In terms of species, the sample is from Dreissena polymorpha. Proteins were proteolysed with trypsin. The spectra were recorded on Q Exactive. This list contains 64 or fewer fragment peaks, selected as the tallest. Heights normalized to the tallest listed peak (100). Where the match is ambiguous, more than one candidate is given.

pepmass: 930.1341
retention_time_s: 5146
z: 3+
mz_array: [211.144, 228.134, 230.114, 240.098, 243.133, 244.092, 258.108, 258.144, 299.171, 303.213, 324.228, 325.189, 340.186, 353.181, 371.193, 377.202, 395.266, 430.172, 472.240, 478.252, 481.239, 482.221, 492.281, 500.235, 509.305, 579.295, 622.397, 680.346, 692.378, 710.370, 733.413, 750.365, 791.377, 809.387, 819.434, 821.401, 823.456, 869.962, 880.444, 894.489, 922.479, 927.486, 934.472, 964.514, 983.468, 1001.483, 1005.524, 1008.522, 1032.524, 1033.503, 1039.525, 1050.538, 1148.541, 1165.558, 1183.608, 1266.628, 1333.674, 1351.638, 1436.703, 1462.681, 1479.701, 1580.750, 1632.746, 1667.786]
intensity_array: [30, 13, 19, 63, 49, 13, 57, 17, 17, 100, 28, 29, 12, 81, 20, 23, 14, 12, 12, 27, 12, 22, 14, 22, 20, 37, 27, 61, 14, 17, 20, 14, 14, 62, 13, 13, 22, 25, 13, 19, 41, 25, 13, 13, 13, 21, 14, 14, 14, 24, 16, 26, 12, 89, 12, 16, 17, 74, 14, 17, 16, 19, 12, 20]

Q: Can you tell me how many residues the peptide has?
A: A total of 24 residues.

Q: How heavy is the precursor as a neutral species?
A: Evaluating 3 × (m/z − 1.00728) gives 2787.380 Da.

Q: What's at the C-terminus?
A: K = lysine.

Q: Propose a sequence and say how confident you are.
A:
1) EQLEPILANLSTQWDQLETTTTEK (very high)

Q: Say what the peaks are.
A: 211.14 [int PI]; 228.13 [int NL]; 230.11 [a2]; 240.10 [b2-H2O]; 243.13 [int LE]; 244.09 [int DQ]; 258.11 [b2]; 258.14 [y2-H2O]; 299.17 [int LAN]; 324.23 [int PIL]; 340.19 [int LEP]; 353.18 [b3-H2O]; 371.19 [b3]; 377.20 [y3]; 395.27 [int PILA]; 430.17 [int QWD]; 472.24 [a4]; 478.25 [y4]; 482.22 [b4-H2O]; 500.24 [b4]; 509.31 [int PILAN]; 579.30 [y5]; 622.40 [int PILANL]; 680.35 [y6]; 710.37 [b6]; 791.38 [y7-H2O]; 809.39 [y7]; 823.46 [b7]; 894.49 [b8]; 922.48 [y8]; 983.47 [y17(2+)]; 1008.52 [b9]; 1032.52 [y9-H2O]; 1033.50 [y9-NH3]; 1050.54 [y9]; 1148.54 [y10-NH3]; 1165.56 [y10]; 1351.64 [y11]; 1462.68 [y12-NH3]; 1479.70 [y12]; 1580.75 [y13]; 1667.79 [y14]

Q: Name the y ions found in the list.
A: y3, y4, y5, y6, y7, y8, y9, y10, y11, y12, y13, y14 and y17.